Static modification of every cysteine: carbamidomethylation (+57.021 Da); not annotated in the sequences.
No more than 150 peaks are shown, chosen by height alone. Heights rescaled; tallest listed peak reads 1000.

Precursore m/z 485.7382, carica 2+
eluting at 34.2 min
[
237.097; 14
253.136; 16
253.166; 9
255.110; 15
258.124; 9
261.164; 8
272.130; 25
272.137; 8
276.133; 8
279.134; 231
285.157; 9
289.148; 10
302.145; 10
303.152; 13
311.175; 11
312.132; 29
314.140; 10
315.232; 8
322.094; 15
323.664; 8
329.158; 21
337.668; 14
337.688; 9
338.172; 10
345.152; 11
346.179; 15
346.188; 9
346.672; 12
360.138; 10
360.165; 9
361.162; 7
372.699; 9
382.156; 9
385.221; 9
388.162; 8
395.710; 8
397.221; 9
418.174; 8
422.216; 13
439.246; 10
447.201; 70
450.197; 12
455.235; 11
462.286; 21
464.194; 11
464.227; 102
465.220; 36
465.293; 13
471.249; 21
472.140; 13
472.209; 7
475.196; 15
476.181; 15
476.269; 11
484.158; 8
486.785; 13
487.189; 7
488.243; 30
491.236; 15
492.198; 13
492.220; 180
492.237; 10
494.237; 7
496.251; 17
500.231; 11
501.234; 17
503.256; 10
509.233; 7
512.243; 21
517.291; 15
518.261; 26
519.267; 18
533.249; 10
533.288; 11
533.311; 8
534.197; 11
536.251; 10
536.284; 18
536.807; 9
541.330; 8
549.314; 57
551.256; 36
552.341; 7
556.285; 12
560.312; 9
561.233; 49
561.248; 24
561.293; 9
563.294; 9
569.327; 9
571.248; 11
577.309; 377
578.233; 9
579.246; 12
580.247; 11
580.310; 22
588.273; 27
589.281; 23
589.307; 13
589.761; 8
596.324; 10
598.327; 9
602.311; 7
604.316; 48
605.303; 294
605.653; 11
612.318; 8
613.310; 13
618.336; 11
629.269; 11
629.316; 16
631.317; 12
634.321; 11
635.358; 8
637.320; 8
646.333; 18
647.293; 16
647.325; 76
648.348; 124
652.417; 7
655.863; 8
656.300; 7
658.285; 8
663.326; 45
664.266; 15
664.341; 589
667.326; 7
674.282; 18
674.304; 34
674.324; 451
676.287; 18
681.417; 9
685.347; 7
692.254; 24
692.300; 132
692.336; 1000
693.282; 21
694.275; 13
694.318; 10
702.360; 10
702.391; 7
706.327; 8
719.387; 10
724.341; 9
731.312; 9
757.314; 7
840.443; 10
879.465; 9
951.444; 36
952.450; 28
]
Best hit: DRGYISPY [firm]
Modifications: none; Formula: C44H63N11O14; Error: +6.4 ppm; Matched intensity: 61%; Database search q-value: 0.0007; Precursor neutral mass: 969.462 Da; Order not shown by the fragments: D1-R2, P7-Y8
Interpreted peaks: 255.110 is b2-NH3+ | 272.137 is b2+ | 279.134 is y2+ | 303.152 is b5++ | 312.132 is b3-NH3+ | 329.158 is b3+ | 337.668 is b6-H2O++ | 338.172 is b6-H2O++ M+1 | 346.672 is b6++ | 464.227 is a4+ | 475.196 is b4-NH3+ | 492.220 is b4+ | 577.309 is a5+ | 588.273 is b5-NH3+ | 605.303 is b5+ | 664.341 is a6+ | 674.324 is b6-H2O+ | 692.336 is b6+

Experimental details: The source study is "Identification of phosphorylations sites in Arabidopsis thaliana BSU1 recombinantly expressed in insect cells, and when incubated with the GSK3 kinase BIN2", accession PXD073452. The sample comes from Arabidopsis thaliana. Enzyme used for proteolysis: chymotrypsin.